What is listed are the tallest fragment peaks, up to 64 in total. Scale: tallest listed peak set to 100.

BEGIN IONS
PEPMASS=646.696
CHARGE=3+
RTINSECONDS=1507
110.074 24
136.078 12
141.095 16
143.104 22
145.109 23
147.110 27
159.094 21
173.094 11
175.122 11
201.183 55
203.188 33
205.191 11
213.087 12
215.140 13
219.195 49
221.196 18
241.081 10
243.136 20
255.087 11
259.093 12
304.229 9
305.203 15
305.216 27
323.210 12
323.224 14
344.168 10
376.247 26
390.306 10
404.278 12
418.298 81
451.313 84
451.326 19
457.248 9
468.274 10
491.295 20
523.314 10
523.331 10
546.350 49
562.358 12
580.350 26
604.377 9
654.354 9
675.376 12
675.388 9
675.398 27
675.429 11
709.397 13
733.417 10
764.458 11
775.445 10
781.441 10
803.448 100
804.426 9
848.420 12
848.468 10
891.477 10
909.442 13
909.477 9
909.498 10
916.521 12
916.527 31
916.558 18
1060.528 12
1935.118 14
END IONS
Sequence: [iTRAQ8plex]-LQEQIIEAEEK[iTRAQ8plex]
How sure: almost certain
Mods: an iTRAQ 8-plex tag on the N-terminus and an iTRAQ 8-plex tag on K11; Molecular formula: C71[13C]14H144N20[15N]2O28; Bonds covered: 9 of 10; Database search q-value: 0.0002; Stretches of unproven order: E7-A8
Ions assigned:
451.313 → y(1)
580.350 → y(2)
709.397 → y(3)
909.477 → y(5)
418.298 → b(1)
546.350 → b(2)
675.398 → b(3)
803.448 → b(4)
916.527 → b(5)
891.477 → y(5)-H2O
390.306 → a(1)

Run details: Sampled organism(s): Arachis hypogaea. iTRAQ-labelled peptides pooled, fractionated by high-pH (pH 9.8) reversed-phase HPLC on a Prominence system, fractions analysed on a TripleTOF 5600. Recorded for this sample: run type: fraction series; material: shell; extract: high-pH reversed-phase peptide fraction; itraq channels: mixed treatment conditions. Proteolytic enzyme: trypsin. Note that the instrument was TripleTOF 5600.